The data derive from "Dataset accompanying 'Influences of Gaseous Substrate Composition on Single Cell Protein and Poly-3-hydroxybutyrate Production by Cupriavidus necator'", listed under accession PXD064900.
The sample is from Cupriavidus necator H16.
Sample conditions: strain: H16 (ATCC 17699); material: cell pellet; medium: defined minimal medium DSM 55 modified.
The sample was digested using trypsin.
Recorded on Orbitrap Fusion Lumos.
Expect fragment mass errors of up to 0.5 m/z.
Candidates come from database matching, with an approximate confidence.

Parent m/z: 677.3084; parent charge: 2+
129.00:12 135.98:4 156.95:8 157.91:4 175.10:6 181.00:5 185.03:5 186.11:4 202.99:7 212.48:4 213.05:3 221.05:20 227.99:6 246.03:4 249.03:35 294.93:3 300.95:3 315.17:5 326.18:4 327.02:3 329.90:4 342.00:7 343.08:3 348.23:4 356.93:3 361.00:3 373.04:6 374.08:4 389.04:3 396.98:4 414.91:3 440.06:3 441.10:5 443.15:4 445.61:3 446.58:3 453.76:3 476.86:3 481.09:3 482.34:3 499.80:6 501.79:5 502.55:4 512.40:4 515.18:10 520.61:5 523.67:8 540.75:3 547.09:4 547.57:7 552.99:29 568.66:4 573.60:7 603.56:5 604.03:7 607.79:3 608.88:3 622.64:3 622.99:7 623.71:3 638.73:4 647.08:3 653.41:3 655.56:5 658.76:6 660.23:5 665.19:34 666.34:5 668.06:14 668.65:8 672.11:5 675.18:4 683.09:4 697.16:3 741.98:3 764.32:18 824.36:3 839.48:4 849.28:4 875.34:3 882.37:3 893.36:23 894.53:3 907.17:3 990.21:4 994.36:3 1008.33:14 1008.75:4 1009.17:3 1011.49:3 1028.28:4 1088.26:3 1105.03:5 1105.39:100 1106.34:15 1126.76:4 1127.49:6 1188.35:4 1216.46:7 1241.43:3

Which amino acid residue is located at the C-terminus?
Arginine, symbol R.

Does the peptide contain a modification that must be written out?
Yes, the following: oxidation on M1.

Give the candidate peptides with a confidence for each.
M(ox)TPDEVYQQAR
ID confidence: firm

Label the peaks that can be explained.
135.98 is imm. Y, 156.95 is y1-H2O, 175.10 is y1, 221.05 is a2, 246.03 is y2, 249.03 is b2, 443.15 is b4-H2O, 552.99 is y9^2+, 665.19 is y5, 666.34 is y5 isotope, 668.06 is precursor-H2O^2+, 764.32 is y6, 875.34 is y7-H2O, 893.36 is y7, 894.53 is y7 isotope, 1008.33 is y8, 1105.39 is y9, 1106.34 is y9 isotope

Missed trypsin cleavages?
None present.

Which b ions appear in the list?
b2.